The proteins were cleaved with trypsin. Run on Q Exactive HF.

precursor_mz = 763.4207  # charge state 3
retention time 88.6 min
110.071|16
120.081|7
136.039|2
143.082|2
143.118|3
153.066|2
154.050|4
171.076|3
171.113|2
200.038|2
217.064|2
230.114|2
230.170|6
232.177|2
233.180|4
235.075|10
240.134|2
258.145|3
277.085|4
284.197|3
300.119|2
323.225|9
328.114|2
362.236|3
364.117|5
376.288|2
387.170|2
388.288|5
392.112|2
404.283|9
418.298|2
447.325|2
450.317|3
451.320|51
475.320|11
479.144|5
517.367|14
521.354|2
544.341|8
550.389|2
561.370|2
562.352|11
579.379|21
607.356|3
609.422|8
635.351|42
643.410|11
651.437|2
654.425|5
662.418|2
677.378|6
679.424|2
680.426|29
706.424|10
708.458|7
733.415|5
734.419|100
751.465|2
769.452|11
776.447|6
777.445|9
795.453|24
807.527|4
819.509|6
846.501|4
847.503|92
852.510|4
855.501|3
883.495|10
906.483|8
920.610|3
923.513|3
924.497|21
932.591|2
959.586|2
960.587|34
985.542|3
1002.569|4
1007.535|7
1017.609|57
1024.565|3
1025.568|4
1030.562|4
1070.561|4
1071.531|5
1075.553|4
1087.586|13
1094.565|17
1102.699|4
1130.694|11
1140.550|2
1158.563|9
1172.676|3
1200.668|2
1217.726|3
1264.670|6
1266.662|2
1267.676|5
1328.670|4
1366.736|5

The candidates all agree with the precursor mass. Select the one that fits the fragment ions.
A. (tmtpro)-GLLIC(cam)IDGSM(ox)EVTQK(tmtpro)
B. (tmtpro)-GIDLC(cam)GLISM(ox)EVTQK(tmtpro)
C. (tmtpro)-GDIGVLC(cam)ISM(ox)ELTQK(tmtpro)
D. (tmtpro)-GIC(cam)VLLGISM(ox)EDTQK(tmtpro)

Candidate D, (tmtpro)-GIC(cam)VLLGISM(ox)EDTQK(tmtpro). Matching b and y ions: 5 for A, 5 for B, 6 for C and 17 for D.

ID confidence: very high, 99%
Assignments: LG-CO internal at 143.118; LG internal at 171.113; SM(ox)-H2O internal at 217.064; TQ internal at 230.114; SM(ox) internal at 235.075; GIS-H2O internal at 240.134; GIS internal at 258.145; M(ox)E internal at 277.085; LLG internal at 284.197; b1 at 362.236; SM(ox)E internal at 364.117; M(ox)ED internal at 392.112; a2 at 447.325; y1 at 451.320; b2 at 475.320; SM(ox)ED internal at 479.144; y2-H2O at 561.370; y2-NH3 at 562.352; y2 at 579.379; a3 at 607.356; b3 at 635.351; y3-H2O at 662.418; y3 at 680.426; a4 at 706.424; b4 at 734.419; y4-H2O at 777.445; y4 at 795.453; a5 at 819.509; b5 at 847.503; y5-H2O at 906.483; y5 at 924.497; a6 at 932.591; b6 at 960.587; y6-CH4SO at 1007.535; b7 at 1017.609; y6 at 1071.531; y7-CH4SO at 1094.565; a8 at 1102.699; b8 at 1130.694; y7-H2O at 1140.550; y7 at 1158.563; b9 at 1217.726; y9-CH4SO at 1264.670; y9 at 1328.670
Probably co-isolated: (tmtpro)-LGSDVFTQNVIVGTVK(tmtpro)/3 at m/z 762.45, with y2 at 550.389; y3 at 651.437; b4 at 677.378; y4 at 708.458; b5 at 776.447; y5 at 807.527; y6 at 920.610; b6 at 923.513; b7 at 1024.565; b9 at 1266.662